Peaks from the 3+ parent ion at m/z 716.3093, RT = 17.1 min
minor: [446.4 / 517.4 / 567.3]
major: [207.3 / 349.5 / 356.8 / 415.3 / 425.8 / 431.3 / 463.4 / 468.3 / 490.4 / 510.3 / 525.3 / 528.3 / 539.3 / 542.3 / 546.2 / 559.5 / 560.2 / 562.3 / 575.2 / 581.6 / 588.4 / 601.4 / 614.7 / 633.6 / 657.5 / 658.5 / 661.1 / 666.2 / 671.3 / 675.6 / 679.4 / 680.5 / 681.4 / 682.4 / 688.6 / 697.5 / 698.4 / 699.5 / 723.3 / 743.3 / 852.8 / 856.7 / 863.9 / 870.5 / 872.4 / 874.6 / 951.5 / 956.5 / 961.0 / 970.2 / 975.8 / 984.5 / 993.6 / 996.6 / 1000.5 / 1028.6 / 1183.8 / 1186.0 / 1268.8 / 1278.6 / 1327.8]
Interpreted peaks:
- 349.5: y3
- 463.4: y4
- 723.3: y6
- 870.5: y7
- 415.3: b3
- 528.3: b4
- 874.6: b8
- 559.5: b11++
- 446.4: y4-NH3
- 510.3: b4-H2O
- 698.4: b6-H2O
First choice: DLWLTSGTADGC(cam)FMENSDK, 90%
Modifications: carbamidomethylation on C12
Molecular formula: C90H135N23O34S2
Precursor mass error: +3.6 ppm
Backbone bonds with an ion: 8 of 18
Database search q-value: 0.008
Source protein: Methylosome protein 50 (A0A8R2AGF2)
Position in protein: 75-93
Organism: Bombyx mori
Order not fixed by the main ion series: D1-W3, T5-T8, A9-G11, M14-E15, S17-K19

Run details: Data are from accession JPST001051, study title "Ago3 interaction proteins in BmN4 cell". The sample analysed here came from Bombyx mori. Conditions of this sample: strain: BmN4; material: cell lysate; extract: anti-Ago3 immunoprecipitate. Digestion was done with trypsin. Recorded with CID fragmentation (instrument: LTQ Orbitrap Velos). The fragment scans are low resolution (about ±0.5 m/z).